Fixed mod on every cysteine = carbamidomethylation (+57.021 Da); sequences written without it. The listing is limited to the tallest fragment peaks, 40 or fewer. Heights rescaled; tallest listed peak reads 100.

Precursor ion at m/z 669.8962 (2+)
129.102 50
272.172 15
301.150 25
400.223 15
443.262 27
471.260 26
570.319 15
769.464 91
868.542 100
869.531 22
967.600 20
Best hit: KGDAVVGAIKQPR
Estimated confidence: 99%
Alternative assignments: -
Cleavages seen: 6 of 12
Protein match: Transcription termination factor Rho (rho, A0A2T7W412)
Location: 412-424
Neutral mass: 1337.778 Da
Residues the ladder does not order: K1-D3, G7-K10, P12-R13
Interpreted peaks:
272.172	y(2)
301.150	b(3)
400.223	y(3)
443.262	a(5)
471.260	b(5)
570.319	b(6)
769.464	y(7)
868.542	y(8)
967.600	y(9)

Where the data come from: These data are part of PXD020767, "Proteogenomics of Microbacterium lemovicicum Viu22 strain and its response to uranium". Biological source: Microbacterium sp. LEw-1055. Conditions of this sample: strain: Viu22. Digestion protease: trypsin. Instrument used: Q Exactive HF.